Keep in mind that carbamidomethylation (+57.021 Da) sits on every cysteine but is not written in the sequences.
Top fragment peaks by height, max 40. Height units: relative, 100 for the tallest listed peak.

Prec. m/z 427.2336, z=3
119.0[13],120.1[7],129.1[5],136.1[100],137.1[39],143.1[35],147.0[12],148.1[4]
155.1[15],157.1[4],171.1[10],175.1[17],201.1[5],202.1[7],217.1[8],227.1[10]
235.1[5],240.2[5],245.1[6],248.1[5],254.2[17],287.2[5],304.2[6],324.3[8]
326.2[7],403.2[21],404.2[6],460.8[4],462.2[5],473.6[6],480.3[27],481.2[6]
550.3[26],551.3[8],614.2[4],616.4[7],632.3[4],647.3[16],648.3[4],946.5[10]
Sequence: YGISNEK[Label:13C(6)15N(2)]PEVK[Label:13C(6)15N(2)], 99%
PTMs: a heavy SILAC label on K7 and a heavy SILAC label on K11
Molecular formula: C44[13C]12H90N10[15N]4O19
Error: -0.1 ppm
Bond coverage: 6 of 10
Protein's organism: Homo sapiens
Neutral mass: 1278.679 Da
Order taken from the database: Y1-I3, N5-E6, P8-E9
Peak identities:
m/z 136.1: Imm-Y
m/z 155.1: y1
m/z 254.2: y2
m/z 287.2: y7^3
m/z 403.2: b4-H2O
m/z 404.2: b4-H2O isotope
m/z 462.2: y4-H2O
m/z 473.6: y8^2
m/z 480.3: y4
m/z 481.2: y4 isotope
m/z 550.3: y10-NH3^2 or y10-H2O^2
m/z 616.4: y5
m/z 946.5: y8

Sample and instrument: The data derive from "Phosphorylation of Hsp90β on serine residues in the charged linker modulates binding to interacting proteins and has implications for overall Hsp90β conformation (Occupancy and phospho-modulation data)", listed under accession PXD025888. This one is from Homo sapiens. Acquisition instrument: Orbitrap Fusion. The fragment scans are low resolution (about ±0.5 m/z).